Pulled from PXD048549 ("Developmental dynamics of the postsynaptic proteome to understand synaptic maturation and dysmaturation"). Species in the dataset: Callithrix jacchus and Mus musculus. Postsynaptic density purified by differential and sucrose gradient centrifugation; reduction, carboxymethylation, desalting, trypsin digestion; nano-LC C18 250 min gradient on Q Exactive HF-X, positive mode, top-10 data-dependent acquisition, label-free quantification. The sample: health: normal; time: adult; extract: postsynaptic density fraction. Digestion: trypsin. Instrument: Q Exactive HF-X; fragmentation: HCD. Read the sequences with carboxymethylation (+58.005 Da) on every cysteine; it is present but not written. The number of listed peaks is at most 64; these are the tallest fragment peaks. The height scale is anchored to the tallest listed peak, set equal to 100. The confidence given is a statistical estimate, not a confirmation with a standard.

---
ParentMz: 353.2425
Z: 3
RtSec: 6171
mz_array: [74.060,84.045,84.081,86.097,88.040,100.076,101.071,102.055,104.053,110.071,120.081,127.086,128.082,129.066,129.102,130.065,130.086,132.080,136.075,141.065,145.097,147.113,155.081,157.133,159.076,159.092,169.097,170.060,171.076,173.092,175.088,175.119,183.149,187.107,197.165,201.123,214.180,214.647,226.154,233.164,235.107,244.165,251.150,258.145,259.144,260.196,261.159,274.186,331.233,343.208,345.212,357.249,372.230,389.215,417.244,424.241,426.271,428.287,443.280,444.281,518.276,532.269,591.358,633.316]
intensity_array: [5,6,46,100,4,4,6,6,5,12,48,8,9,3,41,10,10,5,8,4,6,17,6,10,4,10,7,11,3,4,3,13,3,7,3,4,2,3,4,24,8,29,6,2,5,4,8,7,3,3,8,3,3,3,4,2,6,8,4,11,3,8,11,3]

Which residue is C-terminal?
Lysine (K)

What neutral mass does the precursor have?
That works out to 1056.706 Da: (m/z − 1.00728) × 3.

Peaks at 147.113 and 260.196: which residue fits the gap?
The interval measures 113.083 and matches leucine or isoleucine (L/I), residue mass 113.084.

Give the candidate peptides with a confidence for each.
1) KFILKPAIK (0.95)

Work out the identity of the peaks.
y1 at 147.113 | y1(2+) at 74.060 | y2 at 260.196 | y3 at 331.233 | y4 at 428.287 | y4(2+) at 214.647 | y1-18 at 129.102 | y1-17 at 130.086 | b2-17 at 259.144 | b3-17 at 372.230 | imm. K-17 at 84.081 | imm. L/I at 86.097 | imm. F at 120.081

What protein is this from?
Microtubule-associated protein (MAP2, A0A2R8P7U8, Callithrix jacchus), residues 1650 to 1658.

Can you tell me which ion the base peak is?
The peak at m/z 86.097 comes from imm. L/I, that is, the immonium ion of leucine or isoleucine.

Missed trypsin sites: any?
1, located after K1.